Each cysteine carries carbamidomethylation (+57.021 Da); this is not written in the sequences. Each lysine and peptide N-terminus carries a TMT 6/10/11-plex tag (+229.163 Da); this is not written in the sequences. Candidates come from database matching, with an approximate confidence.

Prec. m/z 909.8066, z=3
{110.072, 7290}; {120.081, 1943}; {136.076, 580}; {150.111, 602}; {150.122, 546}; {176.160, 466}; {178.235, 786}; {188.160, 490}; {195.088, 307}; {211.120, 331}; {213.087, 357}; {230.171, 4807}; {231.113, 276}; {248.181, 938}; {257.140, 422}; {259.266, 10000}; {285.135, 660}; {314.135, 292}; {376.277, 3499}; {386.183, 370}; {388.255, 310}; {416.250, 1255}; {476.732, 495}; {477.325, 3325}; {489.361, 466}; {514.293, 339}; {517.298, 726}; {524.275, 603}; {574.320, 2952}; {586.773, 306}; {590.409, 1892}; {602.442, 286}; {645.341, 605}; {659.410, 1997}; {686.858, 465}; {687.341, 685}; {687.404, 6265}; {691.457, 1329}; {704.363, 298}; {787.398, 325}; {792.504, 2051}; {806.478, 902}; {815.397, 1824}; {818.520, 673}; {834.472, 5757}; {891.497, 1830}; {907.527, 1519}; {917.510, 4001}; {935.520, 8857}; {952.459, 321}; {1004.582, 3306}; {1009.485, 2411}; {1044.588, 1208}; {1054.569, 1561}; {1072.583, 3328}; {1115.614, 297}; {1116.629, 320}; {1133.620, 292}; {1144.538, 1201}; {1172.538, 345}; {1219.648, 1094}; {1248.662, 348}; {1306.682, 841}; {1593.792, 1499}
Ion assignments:
mz,ion
376.277,y1
477.325,y2
590.409,y3
691.457,y4
792.504,y5
907.527,y6
1004.582,y7
1133.620,y8
1248.662,y9
416.250,b1
517.298,b2
574.320,b3
687.404,b4
834.472,b5
935.520,b6
1072.583,b7
1219.648,b8
1306.682,b9
704.363,b10++
1593.792,b12
1115.614,y8-H2O
917.510,b6-H2O
1054.569,b7-H2O
1009.485,b16-H2O++
388.255,a1
659.410,a4
806.478,a5
1044.588,a7
213.087,int(PD)
257.140,int(HF-CO)
285.135,int(HF)
314.135,int(PDT)
386.183,int(FTH)
110.072,H immonium
120.081,F immonium
230.171,intact tag
Best candidate: WTGIFTHFSTADEPDTTLTK picked at isotope +1 - 90%
Molecular formula: C119[13C]8H190N26[15N]2O38
Calculated monoisotopic mass: 2725.4005 Da
Backbone bonds with an ion: 19 of 19
Measured neutral mass: 2726.398 Da (M+1 peak)
Residues the ladder does not order: none
Probably co-isolated: YMYQHGYYPSYNLSELLK (3+, m/z 909.80): y2 489.361, b2 524.275, y3 602.442, b3 687.341, b4 815.397, y5 818.520, b5 952.459, b7 1172.538

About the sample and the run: Species sampled: Bacillus subtilis PY79. Sample details: strain: PY79; material: mature spores; extract: high pH reversed-phase peptide fraction; fraction: 6. Protein digestion was performed with trypsin. Source instrument: Orbitrap Fusion.